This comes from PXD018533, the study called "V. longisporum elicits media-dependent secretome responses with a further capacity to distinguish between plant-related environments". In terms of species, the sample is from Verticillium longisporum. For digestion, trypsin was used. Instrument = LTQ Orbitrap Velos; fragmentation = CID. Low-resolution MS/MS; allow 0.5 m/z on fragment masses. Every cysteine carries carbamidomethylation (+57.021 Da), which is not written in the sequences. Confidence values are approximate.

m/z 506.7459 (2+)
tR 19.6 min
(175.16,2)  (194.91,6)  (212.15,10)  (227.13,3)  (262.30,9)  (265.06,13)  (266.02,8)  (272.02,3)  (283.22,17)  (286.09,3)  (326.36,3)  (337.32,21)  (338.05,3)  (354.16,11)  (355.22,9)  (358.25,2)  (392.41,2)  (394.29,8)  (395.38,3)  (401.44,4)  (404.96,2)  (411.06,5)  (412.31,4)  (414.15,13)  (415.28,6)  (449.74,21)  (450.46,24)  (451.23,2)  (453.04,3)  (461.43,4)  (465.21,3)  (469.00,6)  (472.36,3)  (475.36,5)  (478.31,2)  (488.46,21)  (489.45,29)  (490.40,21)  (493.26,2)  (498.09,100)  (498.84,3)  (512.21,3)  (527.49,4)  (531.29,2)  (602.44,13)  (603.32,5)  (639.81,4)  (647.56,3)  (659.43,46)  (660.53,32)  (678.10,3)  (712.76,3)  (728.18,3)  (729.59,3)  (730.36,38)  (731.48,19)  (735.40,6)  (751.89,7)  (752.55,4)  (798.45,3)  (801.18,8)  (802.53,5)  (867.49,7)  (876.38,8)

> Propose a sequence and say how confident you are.
NPAAGPGWDK (99%)

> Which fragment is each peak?
262.30 is y2; 602.44 is y5; 659.43 is y6; 730.36 is y7; 449.74 is y9^2+; 212.15 is b2; 283.22 is b3; 354.16 is b4; 265.06 is b3-18; 337.32 is b4-17; 394.29 is b5-17; 326.36 is a4; 498.09 is prec-18^2+; 603.32 is y5 13C; 731.48 is y7 13C

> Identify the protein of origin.
Peptidase A1 domain-containing protein (BN1708_009206, A0A0G4KFC0), residues 2353 to 2362 (shared; other genes: 5).

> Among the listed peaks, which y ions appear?
y2, y5, y6, y7 and y9.